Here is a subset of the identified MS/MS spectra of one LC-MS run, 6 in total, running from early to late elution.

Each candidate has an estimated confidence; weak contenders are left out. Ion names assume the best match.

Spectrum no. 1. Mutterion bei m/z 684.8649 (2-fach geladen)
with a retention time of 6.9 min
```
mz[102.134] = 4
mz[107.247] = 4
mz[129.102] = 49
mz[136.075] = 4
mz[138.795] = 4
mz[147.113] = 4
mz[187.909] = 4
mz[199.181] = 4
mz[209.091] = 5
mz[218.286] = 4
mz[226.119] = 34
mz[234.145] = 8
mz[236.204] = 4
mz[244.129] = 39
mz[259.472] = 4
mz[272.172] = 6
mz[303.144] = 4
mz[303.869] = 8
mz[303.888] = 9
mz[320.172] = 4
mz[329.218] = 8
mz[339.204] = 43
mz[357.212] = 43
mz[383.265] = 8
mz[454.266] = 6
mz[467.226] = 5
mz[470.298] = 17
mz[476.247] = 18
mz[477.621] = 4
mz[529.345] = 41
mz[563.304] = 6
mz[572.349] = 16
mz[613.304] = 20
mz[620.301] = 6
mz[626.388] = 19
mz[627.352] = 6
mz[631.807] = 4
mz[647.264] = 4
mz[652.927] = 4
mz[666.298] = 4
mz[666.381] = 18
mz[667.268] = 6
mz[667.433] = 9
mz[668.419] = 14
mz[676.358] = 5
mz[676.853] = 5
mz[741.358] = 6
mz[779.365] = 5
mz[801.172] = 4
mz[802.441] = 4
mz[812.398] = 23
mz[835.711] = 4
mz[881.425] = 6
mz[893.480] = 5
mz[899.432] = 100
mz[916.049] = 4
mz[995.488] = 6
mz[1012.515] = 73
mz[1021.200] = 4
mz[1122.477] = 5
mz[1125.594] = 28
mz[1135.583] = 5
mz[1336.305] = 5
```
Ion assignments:
ion	m/z
y1+	147.113
y2+	234.145
y4+	476.247
y5+	613.304
y6+	741.358
y7+	812.398
y8+	899.432
y9+	1012.515
y10+	1125.594
y10++	563.304
y11++	627.352
b2+	244.129
b3+	357.212
b4+	470.298
b8+	893.480
b10+	1135.583
y1-H2O+	129.102
y8-H2O+	881.425
y9-NH3+	995.488
b2-H2O+	226.119
b3-H2O+	339.204
a3+	329.218
Best match: DKLISAQHNQSK (0.99)
PTMs: none
Source protein: Spectrin alpha chain, erythrocytic 1 (SPTA1, P02549)

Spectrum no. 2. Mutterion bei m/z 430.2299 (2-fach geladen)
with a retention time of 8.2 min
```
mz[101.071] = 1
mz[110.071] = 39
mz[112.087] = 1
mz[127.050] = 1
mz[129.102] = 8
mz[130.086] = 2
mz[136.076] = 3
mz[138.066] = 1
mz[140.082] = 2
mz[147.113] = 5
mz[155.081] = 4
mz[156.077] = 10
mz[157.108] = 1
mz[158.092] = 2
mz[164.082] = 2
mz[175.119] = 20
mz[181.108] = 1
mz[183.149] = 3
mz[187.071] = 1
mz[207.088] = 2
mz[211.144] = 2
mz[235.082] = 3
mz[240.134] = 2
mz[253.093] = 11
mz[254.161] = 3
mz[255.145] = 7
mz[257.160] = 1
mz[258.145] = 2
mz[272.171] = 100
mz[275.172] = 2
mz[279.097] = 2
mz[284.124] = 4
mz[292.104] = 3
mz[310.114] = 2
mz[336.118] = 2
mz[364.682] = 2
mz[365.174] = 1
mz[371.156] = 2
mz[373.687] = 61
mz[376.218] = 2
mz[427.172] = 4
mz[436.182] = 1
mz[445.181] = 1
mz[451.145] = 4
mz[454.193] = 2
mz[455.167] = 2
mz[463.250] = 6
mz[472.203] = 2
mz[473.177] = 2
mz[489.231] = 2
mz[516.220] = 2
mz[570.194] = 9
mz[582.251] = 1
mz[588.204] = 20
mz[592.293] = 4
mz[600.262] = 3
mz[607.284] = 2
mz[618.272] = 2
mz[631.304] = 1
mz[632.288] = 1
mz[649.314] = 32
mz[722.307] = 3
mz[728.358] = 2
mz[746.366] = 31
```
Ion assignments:
ion	m/z
y1+	147.113
y2+	275.172
y3+	376.218
y4+	463.250
y5+	592.293
y6+	649.314
y7+	746.366
y7++	373.687
b2+	211.144
y1-H2O+	129.102
y1-NH3+	130.086
y2-H2O+	257.160
y2-NH3+	258.145
y6-H2O+	631.304
y6-NH3+	632.288
y7-H2O+	728.358
y7-H2O++	364.682
y7-NH3++	365.174
a2+	183.149
internal PGE	284.124
internal PGES	371.156
internal PGEST	472.203
internal PGESTQ	600.262
imm(Q)	101.071
Best match: IPGESTQK (0.99)
PTMs: none
Source protein: Omega-amidase NIT2 (NIT2, Q9NQR4)

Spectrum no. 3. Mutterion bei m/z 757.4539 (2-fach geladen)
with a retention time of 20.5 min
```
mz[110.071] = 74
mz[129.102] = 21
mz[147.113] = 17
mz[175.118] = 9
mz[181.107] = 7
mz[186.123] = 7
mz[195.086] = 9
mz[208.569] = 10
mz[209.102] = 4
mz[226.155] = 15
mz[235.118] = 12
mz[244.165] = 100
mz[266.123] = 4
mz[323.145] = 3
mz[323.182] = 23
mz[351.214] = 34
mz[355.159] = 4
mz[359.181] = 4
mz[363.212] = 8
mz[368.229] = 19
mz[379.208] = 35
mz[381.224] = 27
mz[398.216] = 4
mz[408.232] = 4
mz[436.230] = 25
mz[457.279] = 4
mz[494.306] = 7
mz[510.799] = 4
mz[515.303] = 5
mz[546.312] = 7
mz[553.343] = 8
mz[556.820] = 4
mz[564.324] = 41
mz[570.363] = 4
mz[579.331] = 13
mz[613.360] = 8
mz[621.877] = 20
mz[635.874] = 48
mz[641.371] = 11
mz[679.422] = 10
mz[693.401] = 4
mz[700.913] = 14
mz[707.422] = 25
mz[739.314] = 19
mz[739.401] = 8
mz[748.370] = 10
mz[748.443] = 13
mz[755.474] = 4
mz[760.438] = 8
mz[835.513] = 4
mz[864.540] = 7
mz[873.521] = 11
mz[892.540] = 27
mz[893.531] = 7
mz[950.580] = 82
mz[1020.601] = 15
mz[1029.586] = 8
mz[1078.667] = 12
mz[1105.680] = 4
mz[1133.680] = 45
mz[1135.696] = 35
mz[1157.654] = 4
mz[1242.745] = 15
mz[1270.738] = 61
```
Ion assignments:
ion	m/z
y1+	147.113
y2+	244.165
y3+	381.224
y4+	494.306
y5+	641.371
y8+	950.580
y9+	1078.667
y10+	1135.696
y13++	700.913
b4+	379.208
b5+	436.230
b6+	564.324
b8+	760.438
b9+	873.521
b10+	1020.601
b10++	510.799
b11+	1133.680
b12+	1270.738
b12++	635.874
y1-H2O+	129.102
y2-H2O+	226.155
y3-H2O+	363.212
b6-H2O+	546.312
a4+	351.214
a5+	408.232
a11+	1105.680
a12+	1242.745
precursor-H2O++	748.443
internal AH-CO	181.107
internal GK	186.123
internal HG	195.086
internal AH	209.102
internal HP	235.118
internal GAH	266.123
internal GAHG	323.145
internal HGK	323.182
internal FLH	398.216
internal PVIF	457.279
internal PVIFL	570.363
internal PVIFLH	707.422
imm(H)	110.071
Best match: IGAHGKPVIFLHPK (0.99)
PTMs: none
Source protein: Methylmalonyl-CoA epimerase, mitochondrial (MCEE, Q96PE7)

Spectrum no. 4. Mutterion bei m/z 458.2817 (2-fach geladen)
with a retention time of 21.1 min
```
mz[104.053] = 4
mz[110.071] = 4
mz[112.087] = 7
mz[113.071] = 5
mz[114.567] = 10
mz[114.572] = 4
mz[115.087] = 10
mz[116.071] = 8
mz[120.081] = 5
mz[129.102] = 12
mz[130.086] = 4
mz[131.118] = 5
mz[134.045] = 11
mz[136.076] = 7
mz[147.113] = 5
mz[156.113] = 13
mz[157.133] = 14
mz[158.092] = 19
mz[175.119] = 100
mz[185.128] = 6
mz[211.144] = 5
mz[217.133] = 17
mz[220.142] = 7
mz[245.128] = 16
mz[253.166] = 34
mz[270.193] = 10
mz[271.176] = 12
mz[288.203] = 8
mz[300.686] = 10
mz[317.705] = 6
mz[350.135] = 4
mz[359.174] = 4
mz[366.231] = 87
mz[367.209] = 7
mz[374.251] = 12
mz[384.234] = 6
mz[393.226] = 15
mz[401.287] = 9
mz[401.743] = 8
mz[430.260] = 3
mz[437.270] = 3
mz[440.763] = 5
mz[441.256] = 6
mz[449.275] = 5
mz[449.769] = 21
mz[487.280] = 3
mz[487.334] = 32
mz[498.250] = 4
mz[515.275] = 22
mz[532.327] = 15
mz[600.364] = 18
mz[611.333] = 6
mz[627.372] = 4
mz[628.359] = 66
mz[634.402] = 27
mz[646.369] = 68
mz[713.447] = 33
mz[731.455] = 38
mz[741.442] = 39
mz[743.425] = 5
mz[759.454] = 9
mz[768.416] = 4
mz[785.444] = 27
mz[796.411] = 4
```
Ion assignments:
ion	m/z
y1+	175.119
y2+	288.203
y3+	401.287
y4+	532.327
y5+	646.369
y6++	401.743
b2+	270.193
b3+	384.234
b4+	515.275
b5+	628.359
b6+	741.442
y1-NH3+	158.092
y2-NH3+	271.176
y6-NH3+	785.444
y6-NH3++	393.226
b2-NH3+	253.166
b3-NH3+	367.209
b4-NH3+	498.250
b5-NH3+	611.333
a4+	487.280
a5+	600.364
a6+	713.447
precursor-H2O++	449.275
precursor-NH3++	449.769
internal NML	359.174
imm(M)	104.053
imm(R-NH3)	112.087
Best match: LRNMLIR (0.99)
PTMs: none

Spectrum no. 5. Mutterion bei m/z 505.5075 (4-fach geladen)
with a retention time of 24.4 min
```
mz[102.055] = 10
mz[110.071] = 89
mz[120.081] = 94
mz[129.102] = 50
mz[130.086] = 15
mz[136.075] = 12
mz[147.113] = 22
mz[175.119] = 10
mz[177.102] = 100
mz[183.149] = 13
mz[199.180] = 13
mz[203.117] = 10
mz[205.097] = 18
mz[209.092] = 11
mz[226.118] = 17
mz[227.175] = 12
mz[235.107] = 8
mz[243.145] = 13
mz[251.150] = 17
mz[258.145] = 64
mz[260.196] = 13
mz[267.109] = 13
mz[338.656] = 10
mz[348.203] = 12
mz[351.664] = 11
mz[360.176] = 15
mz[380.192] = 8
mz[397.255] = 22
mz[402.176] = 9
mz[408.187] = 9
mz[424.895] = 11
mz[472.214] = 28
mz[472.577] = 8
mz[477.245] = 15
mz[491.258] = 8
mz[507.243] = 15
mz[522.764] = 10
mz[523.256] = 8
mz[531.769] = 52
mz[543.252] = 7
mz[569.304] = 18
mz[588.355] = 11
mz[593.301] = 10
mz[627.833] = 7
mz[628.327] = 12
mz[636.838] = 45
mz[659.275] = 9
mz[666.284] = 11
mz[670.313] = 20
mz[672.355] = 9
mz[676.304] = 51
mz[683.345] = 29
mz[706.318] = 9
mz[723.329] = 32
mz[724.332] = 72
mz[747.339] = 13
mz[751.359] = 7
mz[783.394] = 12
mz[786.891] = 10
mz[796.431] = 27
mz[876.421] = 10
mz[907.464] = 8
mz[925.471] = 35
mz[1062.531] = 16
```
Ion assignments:
ion	m/z
y1+	147.113
y2+	260.196
y3+	397.255
y5+	569.304
y6+	683.345
y7+	796.431
y8+	925.471
y9+	1062.531
y9++	531.769
y11++	636.838
y11+++	424.895
y12++	672.355
y14++	786.891
b2+	205.097
b6+	676.304
b6++	338.656
b7+	747.339
y1-H2O+	129.102
y1-NH3+	130.086
y8-H2O+	907.464
y9-H2O++	522.764
y9-NH3++	523.256
y11-H2O++	627.833
y11-NH3++	628.327
b6-NH3+	659.275
a2+	177.102
internal NK	243.145
internal LH	251.150
internal HE	267.109
internal PLH	348.203
internal LHE	380.192
internal NKND	472.214
internal PLHE	477.245
imm(E)	102.055
imm(H)	110.071
imm(F)	120.081
Best match: GFNKNDAPLHEINGDHLK (0.99)
PTMs: none
Source protein: Glypican-4 (GPC4, O75487)

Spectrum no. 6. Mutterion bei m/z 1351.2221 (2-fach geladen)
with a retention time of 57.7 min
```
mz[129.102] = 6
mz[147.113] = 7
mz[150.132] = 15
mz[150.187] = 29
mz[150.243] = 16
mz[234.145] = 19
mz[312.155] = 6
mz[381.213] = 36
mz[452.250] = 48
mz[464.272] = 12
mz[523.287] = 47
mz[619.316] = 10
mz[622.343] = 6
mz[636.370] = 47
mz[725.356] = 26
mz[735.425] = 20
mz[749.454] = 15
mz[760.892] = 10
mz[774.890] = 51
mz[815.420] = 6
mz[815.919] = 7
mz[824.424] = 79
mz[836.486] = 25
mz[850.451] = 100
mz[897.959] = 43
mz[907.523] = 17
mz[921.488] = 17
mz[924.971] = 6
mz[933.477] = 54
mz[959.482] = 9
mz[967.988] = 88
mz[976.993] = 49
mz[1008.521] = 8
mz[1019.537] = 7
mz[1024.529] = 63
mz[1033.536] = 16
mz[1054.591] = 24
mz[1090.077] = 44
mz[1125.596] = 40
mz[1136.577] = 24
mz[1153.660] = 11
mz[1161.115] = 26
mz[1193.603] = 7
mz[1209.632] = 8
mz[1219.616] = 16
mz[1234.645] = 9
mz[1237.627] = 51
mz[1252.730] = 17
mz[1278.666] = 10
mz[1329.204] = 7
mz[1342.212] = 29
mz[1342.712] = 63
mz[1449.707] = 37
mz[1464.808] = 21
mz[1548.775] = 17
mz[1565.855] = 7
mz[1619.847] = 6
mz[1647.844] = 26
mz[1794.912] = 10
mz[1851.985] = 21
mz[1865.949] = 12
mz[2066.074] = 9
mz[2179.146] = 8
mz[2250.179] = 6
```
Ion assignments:
ion	m/z
y1+	147.113
y2+	234.145
y3+	381.213
y4+	452.250
y5+	523.287
y6+	636.370
y7+	749.454
y8+	836.486
y9+	907.523
y10+	1054.591
y11+	1153.660
y12+	1252.730
y14+	1464.808
y15+	1565.855
y18+	1851.985
b4+	464.272
b6+	622.343
b7+	735.425
b8+	850.451
b9+	921.488
b10+	1008.521
b11+	1136.577
b12+	1237.627
b14+	1449.707
b14++	725.356
b15+	1548.775
b15++	774.890
b16+	1647.844
b16++	824.424
b17+	1794.912
b17++	897.959
b18+	1865.949
b18++	933.477
b19++	976.993
b20+	2066.074
b20++	1033.536
b21+	2179.146
b21++	1090.077
b22+	2250.179
b22++	1125.596
b23++	1161.115
b24++	1234.645
y1-H2O+	129.102
b12-H2O+	1219.616
b16-H2O++	815.420
b16-NH3++	815.919
b18-NH3++	924.971
b19-H2O++	967.988
b20-H2O++	1024.529
a12+	1209.632
a16+	1619.847
precursor-H2O++	1342.212
precursor-NH3++	1342.712
internal PDV	312.155
Best match: RGIHSAIDASQTPDVVFASILAAFSK (0.99)
PTMs: none
Source protein: Adenylate kinase 2, mitochondrial (AK2, P54819)

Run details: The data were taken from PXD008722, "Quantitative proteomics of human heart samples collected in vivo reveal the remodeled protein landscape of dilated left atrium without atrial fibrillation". The sample comes from Homo sapiens. Tissue homogenized, TCA precipitated, reduced/alkylated, Lys-C/trypsin in-solution digest, C18 SepPak desalting, high-pH reversed-phase prefractionation into 12 fractions; nano-LC C18 1 h gradient, Q Exactive HF, positive ESI, data-dependent Top12 HCD. Conditions of this sample: material: right atrium biopsy; clinical group: mitral valve regurgitation; fraction: 6. Digestion was done with trypsin. Ions fragmented via HCD.